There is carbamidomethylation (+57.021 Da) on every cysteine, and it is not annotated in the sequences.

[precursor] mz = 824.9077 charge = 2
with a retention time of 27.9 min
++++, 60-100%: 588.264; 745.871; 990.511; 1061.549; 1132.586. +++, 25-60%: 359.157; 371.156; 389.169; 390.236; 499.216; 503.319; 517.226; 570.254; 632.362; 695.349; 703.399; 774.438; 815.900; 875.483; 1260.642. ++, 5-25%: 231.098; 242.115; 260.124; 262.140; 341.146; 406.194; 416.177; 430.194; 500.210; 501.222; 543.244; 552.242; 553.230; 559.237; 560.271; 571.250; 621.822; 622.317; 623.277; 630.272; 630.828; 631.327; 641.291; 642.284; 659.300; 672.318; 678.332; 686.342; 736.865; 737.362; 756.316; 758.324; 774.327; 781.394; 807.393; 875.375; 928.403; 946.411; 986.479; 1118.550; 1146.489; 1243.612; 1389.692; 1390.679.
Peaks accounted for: 262.140 = y2 | 390.236 = y3 | 503.319 = y4 | 632.362 = y5 | 703.399 = y6 | 774.438 = y7 | 875.483 = y8 | 990.511 = y9 | 1061.549 = y10 | 1132.586 = y11 | 1260.642 = y12 | 630.828 = y12^2 | 1389.692 = y13 | 695.349 = y13^2 | 745.871 = y14^2 | 781.394 = y15^2 | 260.124 = b3 | 389.169 = b4 | 517.226 = b5 | 588.264 = b6 | 659.300 = b7 | 774.327 = b8 | 875.375 = b9 | 946.411 = b10 | 1146.489 = b12 | 1243.612 = y12-NH3 | 621.822 = y12-H2O^2 | 622.317 = y12-NH3^2 | 686.342 = y13-H2O^2 | 736.865 = y14-H2O^2 | 737.362 = y14-NH3^2 | 242.115 = b3-H2O | 371.156 = b4-H2O | 499.216 = b5-H2O | 570.254 = b6-H2O | 641.291 = b7-H2O | 756.316 = b8-H2O | 928.403 = b10-H2O | 560.271 = a6 | 815.900 = precursor-H2O^2 | 231.098 = internal TE | 341.146 = internal TEQ-H2O | 359.157 = internal TEQ | 430.194 = internal ATEQ | 631.327 = y12^2+i
Candidate sequences:
* SATEQAADTAAELKDK | 0.99
Elemental formula: C67H113N19O29
Calculated mass: 1647.7952 Da
Precursor error: +3.4 ppm
Explained intensity: 86%
Bonds covered: 14 of 15
Observed mass: 1647.801 Da
Order not fixed by the main ion series: D15-K16

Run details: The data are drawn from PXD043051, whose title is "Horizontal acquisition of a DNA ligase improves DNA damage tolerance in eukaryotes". Sample origin: Adineta vaga. Sample details: material: whole animal soluble protein extract. Protease: trypsin. The experiment used timsTOF Pro as its mass spectrometer.